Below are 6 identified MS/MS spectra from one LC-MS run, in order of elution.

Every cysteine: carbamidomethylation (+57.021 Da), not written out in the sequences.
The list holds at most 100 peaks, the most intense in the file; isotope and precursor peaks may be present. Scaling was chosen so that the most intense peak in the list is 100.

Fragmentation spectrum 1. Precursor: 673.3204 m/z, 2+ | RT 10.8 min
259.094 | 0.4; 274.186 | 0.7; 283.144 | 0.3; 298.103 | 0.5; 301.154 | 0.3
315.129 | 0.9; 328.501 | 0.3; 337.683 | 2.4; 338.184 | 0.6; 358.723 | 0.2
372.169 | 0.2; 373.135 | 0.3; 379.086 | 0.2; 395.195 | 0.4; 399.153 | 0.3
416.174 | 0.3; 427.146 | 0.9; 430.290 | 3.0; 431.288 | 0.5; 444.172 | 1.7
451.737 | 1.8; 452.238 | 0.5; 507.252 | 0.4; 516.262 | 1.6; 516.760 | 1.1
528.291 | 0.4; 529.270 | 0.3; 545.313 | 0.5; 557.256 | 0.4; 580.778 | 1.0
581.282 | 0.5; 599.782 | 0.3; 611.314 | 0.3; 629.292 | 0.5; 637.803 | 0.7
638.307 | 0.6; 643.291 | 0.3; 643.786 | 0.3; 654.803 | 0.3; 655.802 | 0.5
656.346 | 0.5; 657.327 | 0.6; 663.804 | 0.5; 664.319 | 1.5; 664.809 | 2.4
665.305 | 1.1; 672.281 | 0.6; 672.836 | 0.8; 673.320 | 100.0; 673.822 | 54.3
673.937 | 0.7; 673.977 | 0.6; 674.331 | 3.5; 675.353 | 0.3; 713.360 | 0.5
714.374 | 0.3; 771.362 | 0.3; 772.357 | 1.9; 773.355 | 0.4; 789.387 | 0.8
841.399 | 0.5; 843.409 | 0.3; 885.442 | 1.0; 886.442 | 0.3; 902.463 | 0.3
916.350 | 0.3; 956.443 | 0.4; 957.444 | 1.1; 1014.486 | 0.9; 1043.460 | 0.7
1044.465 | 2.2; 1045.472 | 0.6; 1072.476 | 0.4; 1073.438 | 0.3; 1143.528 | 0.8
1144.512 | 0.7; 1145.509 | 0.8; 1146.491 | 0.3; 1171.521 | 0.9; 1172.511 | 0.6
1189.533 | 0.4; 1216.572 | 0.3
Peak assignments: 259.09: int EE | 274.19: y2 | 298.10: b3-NH3 | 315.13: b3 | 337.68: y5++ | 338.18: y5++ isotope | 373.14: int NEE | 395.20: y6++ | 416.17: a4 | 427.15: b4-NH3 | 430.29: y3 | 444.17: b4 | 451.74: y7++ | 452.24: y7++ isotope | 507.25: y8-H2O++ | 516.26: y8++ | 516.76: y8++ isotope | 528.29: y4-NH3 | 545.31: y4 | 557.26: b5 | 580.78: y9++ | 581.28: y9++ isotope | 629.29: y10-NH3++ | 637.80: y10++ | 638.31: y10++ isotope | 656.35: y5-H2O | 657.33: y5-NH3 | 664.32: precursor-H2O++ | 664.81: precursor-NH3++ | 665.31: precursor-NH3++ isotope | 673.32: precursor++ | 673.82: precursor++ isotope | 771.36: y6-H2O | 772.36: y6-NH3 | 773.36: y6-NH3 isotope | 789.39: y6 | 885.44: y7-NH3 | 886.44: y7-NH3 isotope | 902.46: y7 | 916.35: b8 | 1014.49: y8-NH3 | 1143.53: y9-NH3 | 1171.52: b10
Interpretation: ANEEIDEDRVR (confidence 99%)
Share of listed intensity explained: 90% | Order not shown by the fragments: none
Probable co-eluting peptide: GAATSDETYATTR (2+, m/z 672.31): 611.31: y5 | 841.40: y7 | 1043.46: y9 | 1144.51: y10

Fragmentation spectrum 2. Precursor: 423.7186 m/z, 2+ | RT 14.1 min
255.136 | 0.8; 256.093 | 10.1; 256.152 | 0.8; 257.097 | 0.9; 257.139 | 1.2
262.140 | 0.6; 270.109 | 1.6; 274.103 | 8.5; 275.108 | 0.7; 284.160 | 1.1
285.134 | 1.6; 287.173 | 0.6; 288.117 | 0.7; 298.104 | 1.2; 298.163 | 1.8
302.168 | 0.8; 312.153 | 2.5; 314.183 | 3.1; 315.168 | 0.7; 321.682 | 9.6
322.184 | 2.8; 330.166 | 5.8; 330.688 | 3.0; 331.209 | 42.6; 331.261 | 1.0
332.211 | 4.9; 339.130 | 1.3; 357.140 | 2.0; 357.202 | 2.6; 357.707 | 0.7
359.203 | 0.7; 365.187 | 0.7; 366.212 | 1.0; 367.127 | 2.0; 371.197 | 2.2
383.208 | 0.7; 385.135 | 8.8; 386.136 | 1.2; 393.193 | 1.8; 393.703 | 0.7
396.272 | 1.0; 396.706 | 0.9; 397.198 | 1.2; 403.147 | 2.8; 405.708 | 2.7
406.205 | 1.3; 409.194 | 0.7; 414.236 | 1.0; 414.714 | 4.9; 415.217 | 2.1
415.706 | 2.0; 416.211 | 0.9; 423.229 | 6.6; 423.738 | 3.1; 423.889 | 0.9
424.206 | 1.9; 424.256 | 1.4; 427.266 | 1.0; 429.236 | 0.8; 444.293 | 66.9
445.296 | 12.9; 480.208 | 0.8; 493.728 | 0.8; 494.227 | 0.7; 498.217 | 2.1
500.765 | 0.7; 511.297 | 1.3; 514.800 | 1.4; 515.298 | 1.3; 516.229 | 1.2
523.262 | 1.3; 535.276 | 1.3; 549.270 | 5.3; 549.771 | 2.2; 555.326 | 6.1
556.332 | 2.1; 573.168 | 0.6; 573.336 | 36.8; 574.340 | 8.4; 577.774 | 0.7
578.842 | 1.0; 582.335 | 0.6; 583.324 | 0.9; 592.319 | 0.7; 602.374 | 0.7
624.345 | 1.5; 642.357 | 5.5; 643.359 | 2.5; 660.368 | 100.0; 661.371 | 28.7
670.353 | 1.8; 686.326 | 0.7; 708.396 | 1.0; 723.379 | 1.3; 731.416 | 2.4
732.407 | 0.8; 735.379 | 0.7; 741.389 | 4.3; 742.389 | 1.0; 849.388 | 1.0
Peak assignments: 256.09: b3-H2O | 257.10: b3-H2O isotope | 270.11: int ASE-H2O | 274.10: b3 | 275.11: b3 isotope | 287.17: y5++ | 288.12: int ASE | 312.15: int SEL-H2O | 314.18: y3-NH3 | 321.68: y6-H2O++ | 322.18: y6-H2O++ isotope | 330.17: int SEL | 330.69: y6++ | 331.21: y3 | 332.21: y3 isotope | 357.20: y7-H2O++ | 357.71: y7-H2O++ isotope | 385.14: b4-H2O | 386.14: b4-H2O isotope | 403.15: b4 | 414.71: precursor-H2O++ | 415.22: precursor-H2O++ isotope | 427.27: y4-NH3 | 429.24: int SELV | 444.29: y4 | 445.30: y4 isotope | 498.22: b5-H2O | 516.23: b5 | 555.33: y5-H2O | 556.33: y5-H2O isotope | 573.34: y5 | 574.34: y5 isotope | 642.36: y6-H2O | 643.36: y6-H2O isotope | 660.37: y6 | 661.37: y6 isotope
Interpretation: DASELVGR (confidence 99%)
Share of listed intensity explained: 82% | Order not shown by the fragments: D1-A2, V6-R8

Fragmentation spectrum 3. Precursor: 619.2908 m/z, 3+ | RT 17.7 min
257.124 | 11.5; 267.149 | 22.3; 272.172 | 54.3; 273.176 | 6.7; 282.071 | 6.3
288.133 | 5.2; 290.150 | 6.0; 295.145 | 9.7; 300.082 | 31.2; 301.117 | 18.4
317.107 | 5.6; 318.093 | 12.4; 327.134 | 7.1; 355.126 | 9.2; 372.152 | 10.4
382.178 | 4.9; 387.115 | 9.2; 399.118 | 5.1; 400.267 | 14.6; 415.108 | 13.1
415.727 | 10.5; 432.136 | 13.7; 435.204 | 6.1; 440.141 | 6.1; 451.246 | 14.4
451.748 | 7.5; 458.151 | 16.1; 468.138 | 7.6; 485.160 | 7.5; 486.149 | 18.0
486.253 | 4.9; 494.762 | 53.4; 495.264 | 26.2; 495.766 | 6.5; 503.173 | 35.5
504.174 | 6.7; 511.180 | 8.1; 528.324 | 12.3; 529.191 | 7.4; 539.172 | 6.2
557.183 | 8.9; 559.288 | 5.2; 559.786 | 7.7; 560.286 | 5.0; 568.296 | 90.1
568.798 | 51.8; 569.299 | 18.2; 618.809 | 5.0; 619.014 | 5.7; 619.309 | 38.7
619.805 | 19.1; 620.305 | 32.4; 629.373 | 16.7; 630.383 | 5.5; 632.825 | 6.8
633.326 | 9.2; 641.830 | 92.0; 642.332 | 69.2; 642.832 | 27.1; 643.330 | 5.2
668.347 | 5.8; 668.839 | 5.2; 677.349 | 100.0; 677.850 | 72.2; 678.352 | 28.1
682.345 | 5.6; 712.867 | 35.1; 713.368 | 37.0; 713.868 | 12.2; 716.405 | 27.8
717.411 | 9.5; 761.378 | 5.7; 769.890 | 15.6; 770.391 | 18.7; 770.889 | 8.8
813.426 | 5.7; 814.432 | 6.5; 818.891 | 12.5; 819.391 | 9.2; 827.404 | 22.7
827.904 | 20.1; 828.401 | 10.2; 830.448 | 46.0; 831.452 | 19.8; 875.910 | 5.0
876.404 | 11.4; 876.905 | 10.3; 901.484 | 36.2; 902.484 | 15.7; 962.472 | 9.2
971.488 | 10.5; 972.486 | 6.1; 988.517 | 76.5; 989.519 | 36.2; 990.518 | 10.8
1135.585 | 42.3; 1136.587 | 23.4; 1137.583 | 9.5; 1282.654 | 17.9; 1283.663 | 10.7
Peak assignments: 257.12: int NAA | 267.15: int FF-CO | 272.17: y2 | 273.18: y2 isotope | 290.15: int AAF | 295.15: int FF | 300.08: b3-H2O | 301.12: int DNA | 317.11: int SDN | 318.09: b3 | 372.15: int DNAA | 382.18: int FFS | 400.27: y3 | 415.11: b4-NH3 | 415.73: y7++ | 432.14: b4 | 451.25: y8++ | 451.75: y8++ isotope | 485.16: b5-H2O | 486.15: b5-NH3 | 486.25: y9-NH3++ | 494.76: y9++ | 495.26: y9++ isotope | 495.77: y9++ 2nd isotope | 503.17: b5 | 504.17: b5 isotope | 528.32: y4 | 557.18: b6-NH3 | 559.29: y10-H2O++ | 559.79: y10-NH3++ | 560.29: y10-NH3++ isotope | 568.30: y10++ | 568.80: y10++ isotope | 569.30: y10++ 2nd isotope | 629.37: y5 | 632.83: y11-H2O++ | 633.33: y11-H2O++ isotope | 641.83: y11++ | 642.33: y11++ isotope | 642.83: y11++ 2nd isotope | 643.33: y11++ 3rd isotope | 668.35: y12-H2O++ | 668.84: y12-NH3++ | 677.35: y12++ | 677.85: y12++ isotope | 678.35: y12++ 2nd isotope | 712.87: y13++ | 713.37: y13++ isotope | 713.87: y13++ 2nd isotope | 716.41: y6 | 717.41: y6 isotope | 761.38: y14-NH3++ | 769.89: y14++ | 770.39: y14++ isotope | 770.89: y14++ 2nd isotope | 813.43: y7-NH3 | 818.89: y15-NH3++ | 819.39: y15-NH3++ isotope | 827.40: y15++ | 827.90: y15++ isotope | 828.40: y15++ 2nd isotope | 830.45: y7 | 831.45: y7 isotope | 901.48: y8 | 902.48: y8 isotope | 971.49: y9-NH3 | 972.49: y9-NH3 isotope | 988.52: y9 | 989.52: y9 isotope | 990.52: y9 2nd isotope | 1135.59: y10 | 1136.59: y10 isotope | 1137.58: y10 2nd isotope | 1282.65: y11 | 1283.66: y11 isotope
Interpretation: DSDNAAFFSANSTQKPR (confidence 99%)
Share of listed intensity explained: 87% | Order not shown by the fragments: D1-S2, P16-R17

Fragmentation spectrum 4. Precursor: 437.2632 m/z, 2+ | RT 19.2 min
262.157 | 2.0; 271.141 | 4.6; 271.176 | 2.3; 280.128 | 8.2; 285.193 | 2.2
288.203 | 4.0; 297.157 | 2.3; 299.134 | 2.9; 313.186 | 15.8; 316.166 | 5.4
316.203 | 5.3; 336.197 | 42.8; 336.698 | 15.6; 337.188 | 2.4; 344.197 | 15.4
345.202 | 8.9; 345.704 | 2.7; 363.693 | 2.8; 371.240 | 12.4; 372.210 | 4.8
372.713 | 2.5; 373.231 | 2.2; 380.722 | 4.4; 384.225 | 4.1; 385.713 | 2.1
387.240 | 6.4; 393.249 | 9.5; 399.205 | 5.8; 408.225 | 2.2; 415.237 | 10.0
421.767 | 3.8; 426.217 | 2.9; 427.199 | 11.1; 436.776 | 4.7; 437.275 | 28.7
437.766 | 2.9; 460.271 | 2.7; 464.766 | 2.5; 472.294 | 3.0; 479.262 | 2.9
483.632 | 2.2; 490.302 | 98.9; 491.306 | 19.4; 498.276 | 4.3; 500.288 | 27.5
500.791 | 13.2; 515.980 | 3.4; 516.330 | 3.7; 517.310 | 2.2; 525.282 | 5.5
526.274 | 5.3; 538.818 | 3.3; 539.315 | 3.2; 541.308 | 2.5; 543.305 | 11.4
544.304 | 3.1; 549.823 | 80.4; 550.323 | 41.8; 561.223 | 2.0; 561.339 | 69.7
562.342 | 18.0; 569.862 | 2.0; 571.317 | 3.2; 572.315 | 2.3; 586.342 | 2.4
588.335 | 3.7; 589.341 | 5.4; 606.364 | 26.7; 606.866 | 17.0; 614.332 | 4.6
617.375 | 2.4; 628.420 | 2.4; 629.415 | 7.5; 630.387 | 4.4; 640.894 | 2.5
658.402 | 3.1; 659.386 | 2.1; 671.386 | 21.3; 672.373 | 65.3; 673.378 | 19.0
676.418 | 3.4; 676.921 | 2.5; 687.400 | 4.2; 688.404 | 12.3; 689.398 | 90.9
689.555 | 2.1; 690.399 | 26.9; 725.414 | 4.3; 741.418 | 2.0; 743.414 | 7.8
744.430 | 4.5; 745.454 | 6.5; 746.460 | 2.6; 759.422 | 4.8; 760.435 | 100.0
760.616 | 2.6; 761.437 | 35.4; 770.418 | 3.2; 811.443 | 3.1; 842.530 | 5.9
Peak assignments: 271.14: int AQA | 285.19: a3 | 297.16: int QAP | 313.19: b3 | 316.17: int APF | 344.20: int PFV | 372.21: y7-NH3++ | 372.71: y7-NH3++ isotope | 380.72: y7++ | 384.23: b4 | 393.25: y3 | 415.24: int APFV | 472.29: y4-H2O | 490.30: y4 | 491.31: y4 isotope | 561.34: y5 | 562.34: y5 isotope | 672.37: y6-NH3 | 673.38: y6-NH3 isotope | 689.40: y6 | 690.40: y6 isotope | 743.41: y7-NH3 | 760.44: y7 | 761.44: y7 isotope
Interpretation: LAQAPFVK (confidence 99%)
Share of listed intensity explained: 52% | Order not shown by the fragments: F6-K8

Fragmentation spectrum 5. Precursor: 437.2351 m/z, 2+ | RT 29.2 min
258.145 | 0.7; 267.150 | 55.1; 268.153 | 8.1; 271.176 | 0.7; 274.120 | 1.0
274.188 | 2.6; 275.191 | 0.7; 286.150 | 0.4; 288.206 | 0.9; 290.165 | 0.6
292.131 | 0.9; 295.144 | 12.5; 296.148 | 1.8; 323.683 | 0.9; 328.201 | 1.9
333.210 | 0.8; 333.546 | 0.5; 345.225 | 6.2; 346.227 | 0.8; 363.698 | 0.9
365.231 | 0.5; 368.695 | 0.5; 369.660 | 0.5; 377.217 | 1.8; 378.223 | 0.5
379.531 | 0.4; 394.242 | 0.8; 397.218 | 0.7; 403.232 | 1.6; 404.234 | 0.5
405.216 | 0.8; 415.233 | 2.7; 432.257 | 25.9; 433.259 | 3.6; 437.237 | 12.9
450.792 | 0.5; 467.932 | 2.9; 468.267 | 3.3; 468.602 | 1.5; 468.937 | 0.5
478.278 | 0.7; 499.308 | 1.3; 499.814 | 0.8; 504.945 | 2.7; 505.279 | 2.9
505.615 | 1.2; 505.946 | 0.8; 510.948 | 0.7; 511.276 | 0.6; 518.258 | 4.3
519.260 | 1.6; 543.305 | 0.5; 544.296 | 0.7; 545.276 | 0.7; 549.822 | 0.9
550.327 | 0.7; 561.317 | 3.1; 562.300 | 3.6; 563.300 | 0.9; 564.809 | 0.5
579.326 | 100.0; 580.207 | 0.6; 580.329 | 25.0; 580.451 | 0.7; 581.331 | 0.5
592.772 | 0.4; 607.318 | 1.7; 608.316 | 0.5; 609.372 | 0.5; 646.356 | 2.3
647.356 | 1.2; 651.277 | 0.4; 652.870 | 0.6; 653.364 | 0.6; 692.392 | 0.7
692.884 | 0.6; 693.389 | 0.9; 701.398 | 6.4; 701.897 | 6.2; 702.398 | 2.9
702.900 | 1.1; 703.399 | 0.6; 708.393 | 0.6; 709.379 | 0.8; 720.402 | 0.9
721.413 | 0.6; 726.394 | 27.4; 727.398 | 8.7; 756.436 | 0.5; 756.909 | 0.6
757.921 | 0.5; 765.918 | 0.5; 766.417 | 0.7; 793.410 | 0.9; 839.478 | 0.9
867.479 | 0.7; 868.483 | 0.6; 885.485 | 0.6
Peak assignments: 258.15: int SGI | 267.15: a2 | 268.15: a2 isotope | 271.18: y2-NH3 | 274.12: int FSG-H2O | 288.21: y2 | 290.17: y5++ | 292.13: int FSG | 295.14: b2 | 296.15: b2 isotope | 328.20: y3-NH3 | 345.23: y3 | 346.23: y3 isotope | 363.70: y6++ | 405.22: int FSGI | 415.23: y4-NH3 | 432.26: y4 | 433.26: y4 isotope | 437.24: precursor++ | 561.32: y5-H2O | 562.30: y5-NH3 | 563.30: y5-NH3 isotope | 579.33: y5 | 580.33: y5 isotope | 581.33: y5 2nd isotope | 726.39: y6 | 727.40: y6 isotope
Interpretation: FFFSGIR (confidence 99%)
Share of listed intensity explained: 79% | Order not shown by the fragments: I6-R7

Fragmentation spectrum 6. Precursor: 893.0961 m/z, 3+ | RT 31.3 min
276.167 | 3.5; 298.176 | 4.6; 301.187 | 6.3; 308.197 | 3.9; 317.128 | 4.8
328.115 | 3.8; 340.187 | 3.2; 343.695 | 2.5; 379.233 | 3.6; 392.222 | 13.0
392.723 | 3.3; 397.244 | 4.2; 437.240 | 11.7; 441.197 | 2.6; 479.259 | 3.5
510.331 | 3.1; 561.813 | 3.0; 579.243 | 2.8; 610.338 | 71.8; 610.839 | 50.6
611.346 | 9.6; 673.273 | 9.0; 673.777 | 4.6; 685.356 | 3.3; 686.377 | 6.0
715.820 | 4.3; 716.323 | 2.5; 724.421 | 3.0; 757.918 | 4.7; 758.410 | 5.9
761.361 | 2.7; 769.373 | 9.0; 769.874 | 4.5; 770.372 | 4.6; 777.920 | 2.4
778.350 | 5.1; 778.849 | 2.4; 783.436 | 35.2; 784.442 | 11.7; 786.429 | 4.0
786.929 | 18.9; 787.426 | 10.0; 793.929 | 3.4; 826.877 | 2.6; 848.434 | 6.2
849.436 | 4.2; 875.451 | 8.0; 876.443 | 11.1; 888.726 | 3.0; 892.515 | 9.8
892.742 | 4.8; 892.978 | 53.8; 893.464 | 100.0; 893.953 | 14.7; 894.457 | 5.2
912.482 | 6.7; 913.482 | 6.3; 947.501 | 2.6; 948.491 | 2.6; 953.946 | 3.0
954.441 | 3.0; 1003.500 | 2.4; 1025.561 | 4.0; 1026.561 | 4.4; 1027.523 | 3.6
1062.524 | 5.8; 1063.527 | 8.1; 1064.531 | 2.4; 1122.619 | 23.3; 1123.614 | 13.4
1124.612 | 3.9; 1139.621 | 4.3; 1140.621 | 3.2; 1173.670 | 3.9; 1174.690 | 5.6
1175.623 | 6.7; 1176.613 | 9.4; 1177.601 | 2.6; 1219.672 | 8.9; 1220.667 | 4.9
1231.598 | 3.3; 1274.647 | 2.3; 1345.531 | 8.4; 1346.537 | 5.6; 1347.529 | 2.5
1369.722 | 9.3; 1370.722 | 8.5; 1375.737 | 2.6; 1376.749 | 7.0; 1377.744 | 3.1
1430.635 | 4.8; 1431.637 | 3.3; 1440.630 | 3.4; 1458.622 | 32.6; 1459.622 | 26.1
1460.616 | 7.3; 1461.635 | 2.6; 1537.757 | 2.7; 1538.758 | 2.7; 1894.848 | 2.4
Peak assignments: 276.17: y2 | 308.20: int LPP | 340.19: int PLE | 343.70: y6++ | 379.23: int PPAL | 392.22: y7++ | 392.72: y7++ isotope | 437.24: int PPLE | 561.81: y10++ | 610.34: y11++ | 610.84: y11++ isotope | 611.35: y11++ 2nd isotope | 673.27: b12++ | 673.78: b12++ isotope | 686.38: y6 | 778.35: b14++ | 778.85: b14++ isotope | 783.44: y7 | 784.44: y7 isotope | 826.88: b15++ | 912.48: y8 | 913.48: y8 isotope | 1025.56: y9 | 1026.56: y9 isotope | 1122.62: y10 | 1123.61: y10 isotope | 1124.61: y10 2nd isotope | 1219.67: y11 | 1220.67: y11 isotope | 1345.53: b12 | 1346.54: b12 isotope | 1347.53: b12 2nd isotope | 1430.64: a13 | 1431.64: a13 isotope | 1440.63: b13-H2O | 1458.62: b13 | 1459.62: b13 isotope | 1460.62: b13 2nd isotope | 1894.85: b17
Interpretation: MGPVESFSHEEDLPPLEPPALETR (confidence 90%)
Share of listed intensity explained: 49% | Order not shown by the fragments: M1-D12, P19-E22, T23-R24

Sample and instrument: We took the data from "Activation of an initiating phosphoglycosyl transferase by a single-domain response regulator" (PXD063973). Derived from Myxococcus xanthus DK 1622. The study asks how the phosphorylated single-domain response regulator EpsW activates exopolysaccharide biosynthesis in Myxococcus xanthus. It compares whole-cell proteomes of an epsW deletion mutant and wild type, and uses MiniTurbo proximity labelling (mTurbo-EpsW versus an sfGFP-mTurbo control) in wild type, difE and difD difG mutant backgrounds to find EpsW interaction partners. Recorded for this sample: strain: DK1622 background; material: cells. The digest was prepared with trypsin. The fragmentation method was HCD, and the measurements were made on Orbitrap Exploris 480.